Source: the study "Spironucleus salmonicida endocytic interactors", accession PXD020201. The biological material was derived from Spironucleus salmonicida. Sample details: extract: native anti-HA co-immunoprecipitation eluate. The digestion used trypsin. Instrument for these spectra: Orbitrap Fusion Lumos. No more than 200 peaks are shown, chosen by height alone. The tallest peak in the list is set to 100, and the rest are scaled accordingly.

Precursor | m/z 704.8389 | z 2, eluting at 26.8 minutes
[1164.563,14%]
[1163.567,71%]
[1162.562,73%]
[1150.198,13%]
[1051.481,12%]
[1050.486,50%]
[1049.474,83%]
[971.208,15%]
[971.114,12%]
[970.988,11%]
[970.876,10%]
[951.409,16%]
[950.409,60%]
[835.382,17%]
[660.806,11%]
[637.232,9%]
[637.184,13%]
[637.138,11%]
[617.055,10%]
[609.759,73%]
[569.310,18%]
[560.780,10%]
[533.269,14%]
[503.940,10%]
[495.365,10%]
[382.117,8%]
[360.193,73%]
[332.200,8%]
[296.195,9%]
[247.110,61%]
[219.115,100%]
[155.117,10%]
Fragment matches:
  219.115 a2
  247.110 b2
  296.195 b3-CH4SO
  332.200 a3
  360.193 b3
  835.382 y7
  950.409 y8
  951.409 y8 M+1
  1049.474 y9
  1050.486 y9 M+1
  1051.481 y9 M+2
  1162.562 y10
  1163.567 y10 M+1
  1164.563 y10 M+2
Hits:
* M[Oxidation]VIVDEADEMLK - 90%
Modifications: oxidation on M1 | Monoisotopic mass: 1407.6626 Da | Mass error: +0.5 ppm | Matched intensity: 71% | Bonds covered: 4 of 11 | Protein match: Eukaryotic translation initiation factor 4A (SS50377_12722, V6LU48) | Location: 147-158 | Precursor neutral mass: 1407.663 Da | Order not fixed by the main ion series: M1-V2, E6-K12